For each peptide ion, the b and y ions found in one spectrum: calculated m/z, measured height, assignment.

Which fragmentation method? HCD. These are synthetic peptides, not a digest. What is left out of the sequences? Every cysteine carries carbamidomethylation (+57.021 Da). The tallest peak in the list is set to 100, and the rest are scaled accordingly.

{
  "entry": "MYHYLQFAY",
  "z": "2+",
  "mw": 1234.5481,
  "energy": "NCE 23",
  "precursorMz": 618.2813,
  "mz": [182.081, 1054.481, 983.444, 527.744, 836.376, 253.118, 492.226, 528.245, 708.317, 400.187, 595.233, 418.692, 432.170],
  "RelativeIntensity": [100, 97, 85, 69, 62, 51, 44, 26, 17, 14, 9, 6, 6],
  "ion": ["y1+", "b8+", "b7+", "b8++", "b6+", "y2+", "b7++", "y4+", "b5+", "y3+", "b4+", "b6++", "b3+"]
}

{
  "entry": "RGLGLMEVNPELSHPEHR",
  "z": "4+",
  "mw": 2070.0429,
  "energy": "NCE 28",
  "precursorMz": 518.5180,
  "mz": [551.275, 757.403, 497.319, 608.297, 628.360, 538.273, 367.853, 856.471, 657.831, 722.352, 762.364, 312.178, 384.235, 675.332, 502.749, 875.448, 175.119, 379.205, 438.228, 970.514, 269.640, 655.350, 1004.491, 338.170, 381.686, 534.287, 787.873, 1101.544, 405.867],
  "RelativeIntensity": [100, 70, 52, 43, 32, 25, 21, 17, 16, 14, 12, 9, 9, 9, 8, 8, 7, 7, 7, 6, 5, 5, 4, 2, 2, 2, 2, 2, 1],
  "ion": ["y9++", "b7+", "b5+", "y10++", "b6+", "y4+", "y9+++", "b8+", "y11++", "y12++", "y6+", "y2+", "b4+", "y5+", "y8++", "y7+", "y1+", "b7++", "y7++", "b9+", "y4++", "b12++", "y8+", "y5++", "y6++", "b10++", "y13++", "y9+", "y10+++"]
}

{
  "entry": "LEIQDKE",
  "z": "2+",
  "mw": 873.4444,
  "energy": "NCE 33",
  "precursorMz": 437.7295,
  "mz": [243.134, 632.325, 391.182, 276.155, 519.241, 761.368, 148.060, 316.666, 356.218],
  "RelativeIntensity": [100, 74, 72, 68, 37, 33, 9, 3, 3],
  "ion": ["b2+", "y5+", "y3+", "y2+", "y4+", "y6+", "y1+", "y5++", "b3+"]
}

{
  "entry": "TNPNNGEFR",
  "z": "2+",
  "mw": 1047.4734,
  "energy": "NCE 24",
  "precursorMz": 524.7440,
  "mz": [417.199, 833.390, 216.098, 474.220, 508.251, 622.294, 322.187, 736.337],
  "RelativeIntensity": [100, 61, 29, 4, 4, 4, 3, 3],
  "ion": ["y7++", "y7+", "b2+", "y8++", "y4+", "y5+", "y2+", "y6+"]
}

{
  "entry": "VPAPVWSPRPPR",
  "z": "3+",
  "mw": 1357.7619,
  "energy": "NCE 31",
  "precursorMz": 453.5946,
  "mz": [546.309, 581.828, 630.354, 197.128, 448.248, 497.783, 365.218, 369.224, 268.166, 175.119, 895.490],
  "RelativeIntensity": [100, 41, 29, 9, 9, 6, 3, 3, 2, 1, 1],
  "ion": ["y9++", "y10++", "y11++", "b2+", "y7++", "y8++", "b4+", "y3+", "b3+", "y1+", "y7+"]
}

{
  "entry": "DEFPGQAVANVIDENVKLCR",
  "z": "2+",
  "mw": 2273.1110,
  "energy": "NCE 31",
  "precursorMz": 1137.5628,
  "mz": [941.994, 1430.742, 1146.594, 1529.810, 918.483, 1128.532, 1359.705, 1600.848, 245.077, 576.329, 175.119, 1033.510, 1245.662, 448.234, 1015.528, 745.315, 335.150, 844.384, 392.145, 789.440, 674.278, 675.397, 1882.980, 765.409, 800.927],
  "RelativeIntensity": [100, 63, 33, 33, 28, 28, 28, 23, 21, 21, 19, 19, 19, 16, 16, 14, 12, 12, 9, 9, 7, 7, 7, 5, 5],
  "ion": ["y17++", "y12+", "y9+", "y13+", "y7+", "b11+", "y11+", "y14+", "b2+", "y4+", "y1+", "y8+", "y10+", "y3+", "y18++", "b7+", "y2+", "b8+", "b3+", "y6+", "b6+", "y5+", "y17+", "y13++", "y14++"]
}

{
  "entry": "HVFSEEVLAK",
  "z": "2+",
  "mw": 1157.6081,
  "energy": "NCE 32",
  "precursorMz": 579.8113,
  "mz": [237.135, 922.488, 828.389, 729.320, 218.150, 331.234, 147.113, 1021.556, 775.420, 430.302, 941.473, 384.203, 600.278, 559.345, 414.698, 471.235, 1012.510, 365.164, 688.388],
  "RelativeIntensity": [100, 90, 40, 37, 34, 26, 25, 23, 14, 13, 11, 8, 7, 6, 4, 4, 4, 3, 3],
  "ion": ["b2+", "y8+", "b7+", "b6+", "y2+", "y3+", "y1+", "y9+", "y7+", "y4+", "b8+", "b3+", "b5+", "y5+", "b7++", "b4+", "b9+", "b6++", "y6+"]
}

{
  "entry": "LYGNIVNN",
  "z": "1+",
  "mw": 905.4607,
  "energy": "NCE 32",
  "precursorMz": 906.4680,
  "mz": [448.219, 277.155, 561.303, 334.176, 346.172, 630.321],
  "RelativeIntensity": [100, 57, 34, 24, 21, 17],
  "ion": ["b4+", "b2+", "b5+", "b3+", "y3+", "y6+"]
}

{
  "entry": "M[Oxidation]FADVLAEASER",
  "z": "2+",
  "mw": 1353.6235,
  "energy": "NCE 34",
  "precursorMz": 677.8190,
  "mz": [775.394, 662.310, 989.490, 1060.527, 295.111, 366.148, 874.463, 481.175, 462.231, 591.273, 175.119, 1207.595, 391.194, 580.244, 304.162, 693.328],
  "RelativeIntensity": [100, 84, 78, 78, 72, 55, 47, 44, 34, 28, 25, 13, 10, 9, 4, 2],
  "ion": ["y7+", "y6+", "y9+", "y10+", "b2+", "b3+", "y8+", "b4+", "y4+", "y5+", "y1+", "y11+", "y3+", "b5+", "y2+", "b6+"]
}

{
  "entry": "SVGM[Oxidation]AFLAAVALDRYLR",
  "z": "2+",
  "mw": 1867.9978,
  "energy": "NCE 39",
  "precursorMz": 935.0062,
  "mz": [175.119, 607.367, 244.129, 451.266, 187.108, 739.928, 704.409, 1147.658, 538.814, 1076.621, 288.203, 391.165, 630.875, 906.516, 574.333, 1005.584, 1260.742, 1407.811, 462.202, 503.296, 722.394, 835.478],
  "RelativeIntensity": [100, 84, 78, 51, 43, 24, 22, 22, 16, 16, 14, 14, 14, 14, 11, 8, 8, 8, 5, 5, 5, 5],
  "ion": ["y1+", "y4+", "b3+", "y3+", "b2+", "y13++", "y12++", "y10+", "y9++", "y9+", "y2+", "b4+", "y11++", "y7+", "y10++", "y8+", "y11+", "y12+", "b5+", "y8++", "y5+", "y6+"]
}

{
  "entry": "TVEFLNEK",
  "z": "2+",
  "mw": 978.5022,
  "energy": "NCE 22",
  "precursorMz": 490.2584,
  "mz": [779.393, 201.123, 650.351, 330.166, 390.198, 503.282, 439.735, 878.462, 276.155],
  "RelativeIntensity": [100, 43, 16, 6, 5, 5, 3, 2, 1],
  "ion": ["y6+", "b2+", "y5+", "b3+", "y3+", "y4+", "y7++", "y7+", "y2+"]
}